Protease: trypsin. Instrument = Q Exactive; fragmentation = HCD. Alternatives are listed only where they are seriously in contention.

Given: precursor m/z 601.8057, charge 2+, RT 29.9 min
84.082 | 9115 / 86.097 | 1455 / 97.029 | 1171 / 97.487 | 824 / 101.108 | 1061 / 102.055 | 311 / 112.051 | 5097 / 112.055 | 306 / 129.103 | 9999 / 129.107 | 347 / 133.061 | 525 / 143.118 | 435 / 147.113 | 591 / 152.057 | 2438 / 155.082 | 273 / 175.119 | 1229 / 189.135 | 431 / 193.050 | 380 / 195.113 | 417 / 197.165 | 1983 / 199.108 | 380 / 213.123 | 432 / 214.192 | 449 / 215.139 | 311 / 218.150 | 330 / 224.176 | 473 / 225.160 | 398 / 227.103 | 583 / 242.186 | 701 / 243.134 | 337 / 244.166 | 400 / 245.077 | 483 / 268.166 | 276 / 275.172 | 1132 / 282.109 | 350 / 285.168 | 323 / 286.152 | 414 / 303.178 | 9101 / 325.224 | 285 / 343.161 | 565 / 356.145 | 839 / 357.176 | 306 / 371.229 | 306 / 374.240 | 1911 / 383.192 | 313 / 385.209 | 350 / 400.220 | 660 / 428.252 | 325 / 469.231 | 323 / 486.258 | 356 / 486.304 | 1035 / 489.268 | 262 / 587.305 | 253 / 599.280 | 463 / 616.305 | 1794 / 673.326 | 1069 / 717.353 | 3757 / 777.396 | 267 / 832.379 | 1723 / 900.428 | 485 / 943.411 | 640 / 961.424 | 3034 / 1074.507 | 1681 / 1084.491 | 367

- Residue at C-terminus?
  Arginine, written R.

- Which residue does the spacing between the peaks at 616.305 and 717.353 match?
  A difference of 101.048 is observed; it matches threonine (T), residue mass 101.048.

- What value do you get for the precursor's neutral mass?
  (m/z − 1.00728) × 2 = 1201.597 Da.

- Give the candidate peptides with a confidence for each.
  KIEN[+0.9840]TPTDQR
Confidence in the match: very strong

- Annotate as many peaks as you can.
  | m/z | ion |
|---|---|
| 175.119 | y1 |
| 303.178 | y2 |
| 616.305 | y5 |
| 717.353 | y6 |
| 832.379 | y7 |
| 961.424 | y8 |
| 1074.507 | y9 |
| 242.186 | b2 |
| 371.229 | b3 |
| 486.258 | b4 |
| 587.305 | b5 |
| 900.428 | b8 |
| 285.168 | y2-H2O |
| 286.152 | y2-NH3 |
| 599.280 | y5-NH3 |
| 943.411 | y8-H2O |
| 224.176 | b2-H2O |
| 225.160 | b2-NH3 |
| 469.231 | b4-NH3 |
| 101.108 | a1 |
| 214.192 | a2 |
| 84.082 | K-NH3 immonium |
| 86.097 | L/I immonium |
| 102.055 | E immonium |

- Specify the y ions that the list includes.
  y1, y2, y5, y6, y7, y8 and y9.

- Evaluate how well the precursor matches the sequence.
  Calculated m/z: 601.8042; error: +2.5 ppm.

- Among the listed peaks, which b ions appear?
  b2, b3, b4, b5 and b8.